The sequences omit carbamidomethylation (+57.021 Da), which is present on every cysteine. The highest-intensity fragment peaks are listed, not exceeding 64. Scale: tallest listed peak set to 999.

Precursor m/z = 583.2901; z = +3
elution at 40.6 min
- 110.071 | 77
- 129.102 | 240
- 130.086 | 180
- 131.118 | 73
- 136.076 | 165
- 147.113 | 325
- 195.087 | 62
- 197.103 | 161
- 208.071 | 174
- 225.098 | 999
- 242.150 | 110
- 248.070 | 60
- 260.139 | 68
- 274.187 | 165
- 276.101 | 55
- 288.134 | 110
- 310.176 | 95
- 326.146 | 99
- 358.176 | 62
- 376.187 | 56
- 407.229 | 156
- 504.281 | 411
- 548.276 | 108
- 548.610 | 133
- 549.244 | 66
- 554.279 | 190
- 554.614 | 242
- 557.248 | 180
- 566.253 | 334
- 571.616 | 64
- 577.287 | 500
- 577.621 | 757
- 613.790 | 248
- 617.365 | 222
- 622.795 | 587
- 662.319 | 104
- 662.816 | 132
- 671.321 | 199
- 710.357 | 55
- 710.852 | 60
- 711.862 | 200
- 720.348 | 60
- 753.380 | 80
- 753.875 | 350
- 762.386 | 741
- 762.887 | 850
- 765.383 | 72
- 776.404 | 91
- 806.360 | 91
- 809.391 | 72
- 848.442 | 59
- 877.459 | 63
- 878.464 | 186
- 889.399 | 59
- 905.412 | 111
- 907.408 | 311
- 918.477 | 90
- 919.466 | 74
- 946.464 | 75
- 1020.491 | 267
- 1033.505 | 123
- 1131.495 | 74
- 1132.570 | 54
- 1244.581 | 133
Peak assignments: {"110.07": "Imm-H", "129.10": "y1-H2O", "130.09": "y1-NH3", "136.08": "Imm-Y", "147.11": "y1", "197.10": "a2", "225.10": "b2", "310.18": "y2", "326.15": "b3", "358.18": "int PPY", "407.23": "y3", "504.28": "y4", "554.28": "y13+++", "554.61": "y13+++ isotope", "557.25": "b9-H2O++", "566.25": "b9++", "577.29": "precursor-H2O+++", "577.62": "precursor-NH3+++", "613.79": "b10-H2O++", "617.37": "y5", "622.80": "b10++", "662.32": "b11-H2O++", "662.82": "b11-H2O++ isotope", "671.32": "b11++", "711.86": "y11++", "753.38": "y12-H2O++", "753.88": "y12-NH3++", "762.39": "y12++", "762.89": "y12++ isotope", "1131.50": "b9", "1244.58": "b10"}
Top candidate: SHTCFNRLDLPPYK
Chance of being right: 0.99
Modified residues: only the fixed ones; Theoretical neutral mass: 1746.8512 Da; Mass error: -1.5 ppm; Bonds covered: 8 of 13; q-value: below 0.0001

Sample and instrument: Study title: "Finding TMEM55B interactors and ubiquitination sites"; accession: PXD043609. The sample comes from Homo sapiens. Sample conditions: strain: U2OS; material: cells; genotype: overexpression of TMEM55B-GFP; extract: GFP immunoprecipitation, gel bands. The enzyme used for digestion was trypsin. Peptides were fragmented with HCD and the spectra were recorded on Orbitrap Fusion Lumos.